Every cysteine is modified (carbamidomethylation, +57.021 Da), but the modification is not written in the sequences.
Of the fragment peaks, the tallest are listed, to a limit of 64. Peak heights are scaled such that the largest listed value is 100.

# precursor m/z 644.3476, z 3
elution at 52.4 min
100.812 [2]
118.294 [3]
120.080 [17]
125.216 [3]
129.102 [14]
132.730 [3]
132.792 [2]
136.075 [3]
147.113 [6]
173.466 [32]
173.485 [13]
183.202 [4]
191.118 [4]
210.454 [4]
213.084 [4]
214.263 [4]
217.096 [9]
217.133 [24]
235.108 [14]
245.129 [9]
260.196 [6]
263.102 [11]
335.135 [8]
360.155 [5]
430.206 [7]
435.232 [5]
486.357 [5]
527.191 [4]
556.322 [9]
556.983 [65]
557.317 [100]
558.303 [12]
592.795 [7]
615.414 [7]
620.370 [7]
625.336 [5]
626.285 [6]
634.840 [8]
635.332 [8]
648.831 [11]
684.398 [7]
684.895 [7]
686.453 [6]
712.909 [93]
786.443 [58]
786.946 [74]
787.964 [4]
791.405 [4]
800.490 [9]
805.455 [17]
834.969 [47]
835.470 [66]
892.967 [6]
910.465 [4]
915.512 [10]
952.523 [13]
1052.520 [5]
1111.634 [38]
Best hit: FDPFGGAKPVDNAELLLK (99%)
Modified residues: none | Elemental formula: C90H139N21O26 | Theoretical neutral mass: 1930.0200 Da | Precursor mass error: +0.5 ppm | Intensity explained: 75% | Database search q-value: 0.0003 | Protein's organism: Schizosaccharomyces japonicus
Fragment annotation: 557.317 -> y16+++ isotope | 712.909 -> y14++ | 786.946 -> y15++ isotope | 835.470 -> y16++ isotope | 556.983 -> y16+++ | 786.443 -> y15++ | 834.969 -> y16++ | 1111.634 -> y10 | 120.080 -> F immonium | 129.102 -> y1-H2O | 235.108 -> a2 | 558.303 -> int PFGGAK | 263.102 -> b2 | 915.512 -> y8 | 800.490 -> y7 | 556.322 -> y10++ | 620.370 -> y11++ | 684.895 -> y13++ isotope | 684.398 -> y13++ | 430.206 -> int PFGGA | 615.414 -> y5 | 892.967 -> b17++ | 260.196 -> y2 | 147.113 -> y1 | 686.453 -> y6 | 360.155 -> b3

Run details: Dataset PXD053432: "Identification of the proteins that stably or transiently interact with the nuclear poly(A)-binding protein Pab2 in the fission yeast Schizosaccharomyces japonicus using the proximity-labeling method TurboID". The analysed material came from Schizosaccharomyces japonicus. Digestion protease: trypsin. Mass spectrometer Orbitrap Fusion, fragmentation HCD.